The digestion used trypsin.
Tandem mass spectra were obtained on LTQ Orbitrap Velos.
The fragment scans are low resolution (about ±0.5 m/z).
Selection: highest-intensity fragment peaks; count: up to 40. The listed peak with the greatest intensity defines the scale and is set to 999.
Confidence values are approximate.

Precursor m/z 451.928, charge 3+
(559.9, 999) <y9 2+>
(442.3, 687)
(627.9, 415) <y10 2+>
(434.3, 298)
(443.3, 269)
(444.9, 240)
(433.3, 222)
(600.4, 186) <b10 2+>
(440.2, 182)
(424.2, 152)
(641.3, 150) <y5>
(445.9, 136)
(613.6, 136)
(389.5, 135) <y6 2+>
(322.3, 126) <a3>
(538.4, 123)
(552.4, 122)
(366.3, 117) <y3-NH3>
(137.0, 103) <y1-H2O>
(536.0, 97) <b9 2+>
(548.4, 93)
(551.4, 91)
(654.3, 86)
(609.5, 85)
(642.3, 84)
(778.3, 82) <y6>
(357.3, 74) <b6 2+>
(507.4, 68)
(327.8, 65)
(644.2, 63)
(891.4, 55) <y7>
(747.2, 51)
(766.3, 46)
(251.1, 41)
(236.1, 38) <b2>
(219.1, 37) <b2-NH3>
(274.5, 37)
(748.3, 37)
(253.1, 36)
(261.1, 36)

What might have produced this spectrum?
* VK(+8.01)NIIHEEVEK(+8.01)	0.99

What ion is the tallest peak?
For m/z 559.9, the assignment is y9 2+: the last 9 residues (NIIHEEVEK), charge 2+.

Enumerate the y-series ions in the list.
y5, y6, y7, y9 and y10.

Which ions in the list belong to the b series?
b2, b6, b9 and b10.